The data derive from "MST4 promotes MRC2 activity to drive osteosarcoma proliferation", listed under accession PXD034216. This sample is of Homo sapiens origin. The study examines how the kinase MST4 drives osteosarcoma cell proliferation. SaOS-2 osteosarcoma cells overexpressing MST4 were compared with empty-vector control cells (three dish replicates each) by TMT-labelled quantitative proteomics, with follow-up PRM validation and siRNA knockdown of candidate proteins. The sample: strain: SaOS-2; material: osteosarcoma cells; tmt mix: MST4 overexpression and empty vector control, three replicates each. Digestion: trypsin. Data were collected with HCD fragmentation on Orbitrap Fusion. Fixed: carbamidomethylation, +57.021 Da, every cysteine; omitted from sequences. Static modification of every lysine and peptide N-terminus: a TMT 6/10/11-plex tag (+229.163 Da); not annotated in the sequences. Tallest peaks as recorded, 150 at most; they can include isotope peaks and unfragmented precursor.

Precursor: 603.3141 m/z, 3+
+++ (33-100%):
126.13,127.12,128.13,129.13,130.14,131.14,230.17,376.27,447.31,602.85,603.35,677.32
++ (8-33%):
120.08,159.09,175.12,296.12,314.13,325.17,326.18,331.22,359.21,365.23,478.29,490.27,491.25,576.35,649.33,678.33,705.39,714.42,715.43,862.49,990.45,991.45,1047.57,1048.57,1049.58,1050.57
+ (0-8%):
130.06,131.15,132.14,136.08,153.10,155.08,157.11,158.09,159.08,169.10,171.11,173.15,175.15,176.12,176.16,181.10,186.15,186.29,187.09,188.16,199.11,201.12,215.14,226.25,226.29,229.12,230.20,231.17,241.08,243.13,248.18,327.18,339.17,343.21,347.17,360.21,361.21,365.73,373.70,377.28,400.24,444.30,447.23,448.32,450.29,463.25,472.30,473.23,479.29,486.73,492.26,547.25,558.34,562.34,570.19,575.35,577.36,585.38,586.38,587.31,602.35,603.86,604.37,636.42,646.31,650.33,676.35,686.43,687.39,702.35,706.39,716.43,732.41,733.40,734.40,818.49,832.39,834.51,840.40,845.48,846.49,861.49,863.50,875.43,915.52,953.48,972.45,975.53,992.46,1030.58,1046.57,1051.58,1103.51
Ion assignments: 126.13 [tag reporter]; 127.12 [tag reporter]; 128.13 [tag reporter]; 129.13 [tag reporter]; 130.14 [tag reporter]; 131.14 [tag reporter]; 131.15 [tag reporter]; 132.14 [tag reporter isotope]; 159.09 [immonium W]; 230.17 [whole tag]; 231.17 [whole tag isotope]; 296.12 [internal-PTD-H2O]; 314.13 [internal-PTD]; 331.22 [b1]; 376.27 [y1]; 377.28 [y1 isotope]; 447.31 [y2]; 448.32 [y2 isotope]; 463.25 [a2]; 473.23 [b2-H2O]; 491.25 [b2]; 558.34 [y3-H2O]; 576.35 [y3]; 577.36 [y3 isotope]; 649.33 [a3]; 650.33 [a3 isotope]; 677.32 [b3]; 678.33 [b3 isotope]; 687.39 [y4-H2O]; 705.39 [y4]; 706.39 [y4 isotope]; 818.49 [y5]; 875.43 [b5]; 972.45 [b6-H2O]; 990.45 [b6]; 991.45 [b6 isotope]; 992.46 [b6 2nd isotope]
Peptide call: TCWPTDLEEAK
Chance of being right: 99%
Modified residues: only the fixed ones | Monoisotopic mass: 1806.9228 Da | Mass error: -1.3 ppm | Matched intensity: 51% | Bond coverage: 9 of 10 | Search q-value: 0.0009 | Taxon: Homo sapiens